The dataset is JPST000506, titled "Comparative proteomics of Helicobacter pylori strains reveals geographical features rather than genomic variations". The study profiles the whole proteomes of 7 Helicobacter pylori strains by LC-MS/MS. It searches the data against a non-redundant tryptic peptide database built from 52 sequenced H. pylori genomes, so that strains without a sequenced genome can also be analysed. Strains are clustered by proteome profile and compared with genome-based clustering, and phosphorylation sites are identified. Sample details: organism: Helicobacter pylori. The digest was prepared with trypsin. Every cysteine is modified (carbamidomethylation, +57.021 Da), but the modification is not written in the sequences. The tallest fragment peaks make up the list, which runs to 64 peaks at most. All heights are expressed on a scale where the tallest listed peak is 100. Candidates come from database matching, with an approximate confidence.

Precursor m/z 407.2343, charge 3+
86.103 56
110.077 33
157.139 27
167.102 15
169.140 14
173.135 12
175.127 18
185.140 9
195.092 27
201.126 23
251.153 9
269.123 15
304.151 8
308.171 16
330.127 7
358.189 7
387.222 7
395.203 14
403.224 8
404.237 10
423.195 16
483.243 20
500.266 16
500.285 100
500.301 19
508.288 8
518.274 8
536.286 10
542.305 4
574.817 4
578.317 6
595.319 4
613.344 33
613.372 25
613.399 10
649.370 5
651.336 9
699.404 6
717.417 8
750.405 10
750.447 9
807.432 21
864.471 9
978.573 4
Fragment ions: {"304.151": "y2+ +ER", "403.224": "y3+ +V", "500.285": "y4+ +P", "613.372": "y5+ +L", "750.405": "y6+ +H", "807.432": "y7+ +G", "404.237": "y7++", "518.274": "y9++ +DL", "574.817": "y10++ +L", "483.243": "y4-NH3+", "395.203": "y7-H2O++", "157.139": "a2+", "308.171": "internal-LGH", "423.195": "internal-DLGH"}
Proposed peptide: ALDLGHLPVER
Assignment confidence: near certain
Could also be: nothing close
PTMs: none; Elemental formula: C54H90N16O16; Calculated monoisotopic mass: 1218.6721 Da; Bond coverage: 8 of 10; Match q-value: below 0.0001; Protein: Oxygen-independent coproporphyrinogen III oxidase (hemN, O25376); Order not fixed by the main ion series: D3-L4, E10-R11